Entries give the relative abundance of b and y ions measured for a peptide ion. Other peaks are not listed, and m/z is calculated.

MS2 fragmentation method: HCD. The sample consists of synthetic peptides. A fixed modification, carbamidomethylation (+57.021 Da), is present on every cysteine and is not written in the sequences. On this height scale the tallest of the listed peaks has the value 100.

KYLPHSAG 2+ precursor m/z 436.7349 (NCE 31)
468.220 Th / 100 = y5
371.167 Th / 47 = y4
320.184 Th / 36 = b5^2
581.304 Th / 24 = y6
405.250 Th / 23 = b3
744.367 Th / 23 = y7
502.302 Th / 20 = b4
363.700 Th / 17 = b6^2
292.166 Th / 11 = b2
234.108 Th / 10 = y3
147.076 Th / 9 = y2

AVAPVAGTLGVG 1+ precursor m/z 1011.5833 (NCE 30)
339.203 Th / 100 = b4
667.377 Th / 90 = b8
770.441 Th / 81 = y9
438.271 Th / 73 = b5
837.483 Th / 61 = b10
509.308 Th / 59 = b6
566.330 Th / 42 = b7
242.150 Th / 35 = b3
780.461 Th / 24 = b9
574.320 Th / 23 = y7
841.478 Th / 19 = y10
936.551 Th / 14 = b11
171.113 Th / 12 = b2
345.213 Th / 9 = y4
232.129 Th / 6 = y3
503.282 Th / 5 = y6

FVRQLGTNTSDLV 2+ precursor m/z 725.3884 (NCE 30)
1219.607 Th / 100 = b11
644.388 Th / 46 = b5
610.307 Th / 35 = b11^2
231.170 Th / 32 = y2
916.500 Th / 29 = b8
802.457 Th / 25 = b7
509.277 Th / 23 = b9^2
1017.548 Th / 15 = b9
1104.580 Th / 12 = b10
701.409 Th / 11 = b6
403.245 Th / 10 = b3
531.304 Th / 9 = b4
247.144 Th / 8 = b2
1203.633 Th / 8 = y11
458.754 Th / 7 = b8^2
1332.691 Th / 5 = b12
118.086 Th / 4 = y1
433.229 Th / 3 = y4

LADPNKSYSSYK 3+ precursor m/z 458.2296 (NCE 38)
734.336 Th / 100 = y6
147.113 Th / 85 = y1
537.267 Th / 58 = y9^2
484.240 Th / 54 = y4
862.430 Th / 53 = y7
976.473 Th / 53 = y8
185.128 Th / 51 = b2
310.176 Th / 41 = y2
647.304 Th / 39 = y5
397.208 Th / 37 = y3
488.740 Th / 15 = y8^2
300.155 Th / 14 = b3
1073.526 Th / 10 = y9
431.719 Th / 5 = y7^2
199.108 Th / 3 = y3^2
630.299 Th / 3 = y11^2